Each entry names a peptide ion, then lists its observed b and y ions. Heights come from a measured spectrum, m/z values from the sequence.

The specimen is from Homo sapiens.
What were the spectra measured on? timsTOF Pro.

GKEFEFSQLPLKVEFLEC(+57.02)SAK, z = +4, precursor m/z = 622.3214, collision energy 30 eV
305.182 <60> y3, 315.166 <11> b3, 369.676 <53> b6^2, 413.193 <30> b7^2, 462.235 <78> b4, 465.213 <28> y4, 533.764 <57> b9^2, 591.277 <51> b5,
594.255 <62> y5, 605.810 <38> y10^2, 662.352 <38> y11^2, 702.880 <46> b12^2, 707.339 <22> y6, 710.879 <78> y12^2, 738.346 <45> b6, 767.421 <38> y13^2,
825.378 <53> b7, 831.450 <42> y14^2, 854.408 <11> y7, 874.966 <100> y15^2, 890.469 <63> b15^2, 953.436 <61> b8, 983.450 <39> y8, 1066.520 <49> b9,
1082.519 <43> y9, 1210.614 <10> y10

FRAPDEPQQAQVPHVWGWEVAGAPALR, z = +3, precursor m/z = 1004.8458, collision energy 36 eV
304.177 <65> b2, 456.293 <62> y4, 535.257 <47> b9^2, 584.352 <33> y6, 587.294 <20> b5, 655.389 <20> y7, 684.339 <67> b12^2, 716.336 <20> b6,
732.865 <100> b13^2, 754.457 <10> y8, 823.434 <37> y15^2, 850.929 <42> b15^2, 883.500 <46> y9, 972.479 <9> b17^2, 972.516 <31> y18^2, 1069.579 <36> y10,
1213.622 <21> y22^2, 1279.122 <44> b23^2, 1367.670 <10> b12

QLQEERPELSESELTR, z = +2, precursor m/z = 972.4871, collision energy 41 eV
389.251 <19> y3, 499.251 <96> b4, 605.325 <21> y5, 784.395 <40> b6, 821.400 <100> y7, 1123.574 <91> b9

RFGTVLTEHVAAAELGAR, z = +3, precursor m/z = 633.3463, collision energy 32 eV
304.177 <26> b2, 388.227 <13> b7^2, 416.262 <54> y4, 452.748 <19> b8^2, 497.775 <26> y10^2, 521.277 <69> b9^2, 545.304 <35> y5, 561.314 <21> b5,
562.296 <25> y11^2, 570.812 <52> b10^2, 606.330 <39> b11^2, 612.820 <10> y12^2, 616.341 <68> y6, 641.849 <16> b12^2, 669.362 <28> y13^2, 674.398 <28> b6,
677.367 <37> b13^2, 687.378 <39> y7, 741.889 <17> b14^2, 758.416 <100> y8, 769.420 <21> y15^2, 775.446 <19> b7, 857.484 <43> y9, 871.465 <9> y17^2,
904.489 <61> b8, 994.543 <22> y10, 1041.548 <26> b9, 1123.585 <14> y11

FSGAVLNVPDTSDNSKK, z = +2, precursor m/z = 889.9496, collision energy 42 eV
292.129 <46> b3, 462.235 <89> b5, 575.319 <38> b6, 689.362 <18> b7, 788.430 <82> b8, 991.469 <100> y9, 1204.580 <66> y11, 1317.664 <59> y12

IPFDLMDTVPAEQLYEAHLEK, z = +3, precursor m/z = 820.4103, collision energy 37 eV
276.155 <41> y2, 358.213 <48> b3, 389.239 <52> y3, 445.224 <65> y7^2, 473.239 <60> b4, 501.766 <59> y8^2, 526.298 <48> y4, 565.796 <42> y9^2,
586.324 <18> b5, 597.336 <80> y5, 630.317 <36> y10^2, 665.836 <34> y11^2, 714.362 <79> y12^2, 717.364 <39> b6, 726.378 <79> y6, 763.896 <20> y13^2,
814.420 <17> y14^2, 832.391 <43> b7, 889.441 <88> y7, 933.439 <45> b8, 937.454 <49> y16^2, 993.996 <37> y17^2, 1002.525 <27> y8, 1032.507 <44> b9,
1035.996 <18> b18^2, 1051.509 <32> y18^2, 1092.538 <25> b19^2, 1125.043 <100> y19^2, 1130.584 <27> y9, 1173.570 <9> y20^2, 1200.597 <29> b11, 1329.640 <16> b12,
1330.664 <8> y11, 1427.717 <28> y12, 1457.698 <18> b13

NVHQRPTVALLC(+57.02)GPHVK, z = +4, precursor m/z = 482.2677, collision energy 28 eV
246.181 <41> y2, 349.176 <21> y6^2, 351.178 <27> b3, 366.699 <50> b6^2, 383.240 <20> y3, 405.718 <63> y7^2, 417.222 <17> b7^2, 466.757 <73> b8^2,
479.236 <35> b4, 480.293 <61> y4, 502.275 <44> b9^2, 537.314 <64> y5, 558.817 <50> b10^2, 615.359 <25> b11^2, 635.337 <23> b5, 697.345 <100> y6,
724.414 <32> y13^2, 772.412 <19> b14^2, 788.443 <40> y14^2, 810.429 <29> y7, 923.513 <8> y8, 994.550 <8> y9, 1003.543 <25> b9

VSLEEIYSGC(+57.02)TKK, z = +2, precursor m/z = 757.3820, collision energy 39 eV
275.208 <31> y2, 300.192 <20> b3, 376.255 <45> y3, 429.234 <27> b4, 536.286 <56> y4, 558.277 <79> b5, 593.308 <100> y5, 671.361 <44> b6,
680.340 <96> y6, 834.424 <23> b7, 843.403 <83> y7, 956.487 <41> y8, 1085.530 <23> y9, 1214.572 <14> y10, 1327.656 <15> y11, 1414.688 <36> y12

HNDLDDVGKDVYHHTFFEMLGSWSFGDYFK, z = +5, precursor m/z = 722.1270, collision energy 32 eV
252.109 <25> b2, 294.181 <100> y2, 595.247 <20> b5, 629.293 <88> y5, 710.274 <72> b6, 776.361 <27> y6, 823.371 <67> b14^2, 863.393 <9> y7,
866.364 <47> b8, 1085.485 <56> b18^2, 1279.574 <9> b22^2

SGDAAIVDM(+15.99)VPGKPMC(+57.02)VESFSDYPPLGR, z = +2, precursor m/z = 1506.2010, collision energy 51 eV
402.162 <47> b5, 515.246 <100> b6, 539.330 <67> y5, 702.393 <96> y6, 904.452 <45> y8, 1072.498 <51> b11

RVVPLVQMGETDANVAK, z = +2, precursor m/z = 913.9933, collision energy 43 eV
218.150 <100> y2, 355.245 <93> b3, 502.298 <65> y5, 565.382 <55> b5, 617.325 <100> y6, 664.450 <37> b6, 792.509 <55> b7, 904.437 <58> y9,
923.549 <67> b8, 980.571 <48> b9, 1109.614 <47> b10, 1325.688 <47> b12, 1396.725 <40> b13, 1510.768 <18> b14

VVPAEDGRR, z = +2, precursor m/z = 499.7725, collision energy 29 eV
388.242 <57> y3, 503.268 <21> y4, 611.304 <42> b6, 632.311 <100> y5, 703.348 <45> y6, 800.401 <45> y7, 824.426 <19> b8, 899.469 <21> y8

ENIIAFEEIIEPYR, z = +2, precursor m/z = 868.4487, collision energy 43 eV
244.093 <41> b2, 357.177 <56> b3, 470.261 <48> b4, 541.298 <26> b5, 677.362 <26> y5, 817.409 <100> b7, 919.488 <40> y7, 1195.599 <22> y9,
1561.778 <11> b13

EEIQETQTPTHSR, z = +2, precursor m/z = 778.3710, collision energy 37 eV
259.092 <89> b2, 372.177 <49> b3, 399.210 <75> y3, 500.235 <85> b4, 500.258 <12> y4, 597.310 <100> y5, 629.278 <24> b5, 698.358 <92> y6,
730.325 <83> b6, 826.417 <49> y7, 858.384 <35> b7, 927.464 <45> y8, 959.432 <24> b8, 1056.484 <50> b9, 1056.507 <44> y9, 1184.565 <25> y10,
1294.591 <24> b11